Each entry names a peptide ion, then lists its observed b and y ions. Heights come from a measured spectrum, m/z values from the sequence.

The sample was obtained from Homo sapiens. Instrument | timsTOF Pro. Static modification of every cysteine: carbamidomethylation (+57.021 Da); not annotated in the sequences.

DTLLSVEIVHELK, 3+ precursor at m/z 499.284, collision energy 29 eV
369.7291 91 y6²⁺
389.2395 100 y3
526.2984 52 y4
527.3006 80 y9²⁺
583.8426 100 y10²⁺
625.3668 49 y5
738.4509 75 y6
867.4935 38 y7

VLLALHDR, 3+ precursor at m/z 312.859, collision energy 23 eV
290.1459 48 y2
306.1666 56 y5²⁺
427.2048 82 y3
540.2889 87 y4
611.3260 100 y5
724.4100 42 y6

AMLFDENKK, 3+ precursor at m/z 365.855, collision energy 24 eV
275.2078 43 y2
389.2507 100 y3
447.2400 54 y7²⁺
475.2260 68 b8²⁺
518.2933 50 y4
633.3203 79 y5
780.3887 50 y6
893.4727 36 y7

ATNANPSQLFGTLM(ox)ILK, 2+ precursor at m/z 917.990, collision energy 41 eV
287.1350 100 b3
358.1721 47 b4
373.2809 37 y3
472.2150 65 b5
520.3163 42 y4
633.4004 53 y5
784.3584 84 b8
791.4695 97 y7
897.4424 28 b9
938.5380 72 y8
1044.5109 42 b10
1051.6221 50 y9
1363.7654 16 y12

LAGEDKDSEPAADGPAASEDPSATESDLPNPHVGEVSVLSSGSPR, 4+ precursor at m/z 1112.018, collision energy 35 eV
242.1499 43 b3
503.2572 32 y5
590.2892 26 y6
637.3409 49 y13²⁺
650.2886 56 b13²⁺
678.7993 36 b14²⁺
703.3734 23 y7
729.3414 38 b7
754.3968 40 y15²⁺
762.8442 100 b16²⁺
798.3629 53 b17²⁺
802.4418 25 y8
816.3734 38 b8
841.8788 26 b18²⁺
859.9446 49 y17²⁺
889.4738 17 y9
906.4001 40 b19²⁺
945.4160 31 b9
963.9136 43 b20²⁺
1012.4400 30 b21²⁺
1017.5162 24 y20²⁺
1113.5059 24 b11
1174.6062 40 y12
1184.5430 39 b12
1211.5958 61 y24²⁺
1260.1223 16 y25²⁺
1299.5699 34 b13
1317.6357 56 y26²⁺
1356.5914 26 b14
1382.1570 37 y27²⁺
1425.6731 24 y28²⁺
1461.1917 32 y29²⁺
1545.2366 28 y31²⁺

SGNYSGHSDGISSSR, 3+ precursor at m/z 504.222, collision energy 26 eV
349.1830 100 y3
436.2150 95 y4
473.2229 72 y9²⁺
545.2496 76 y11²⁺
549.2991 50 y5
606.3206 77 y6
683.8027 70 y13²⁺
703.2794 61 b7
712.3135 87 y14²⁺
721.3475 42 y7
808.3795 66 y8
905.3384 26 b9
945.4385 37 y9
962.3599 43 b10
1002.4599 34 y10

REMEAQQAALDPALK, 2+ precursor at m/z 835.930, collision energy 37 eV
428.2867 48 y4
543.3137 100 y5
546.2341 55 b4
1015.4626 63 b9
1243.5736 35 b11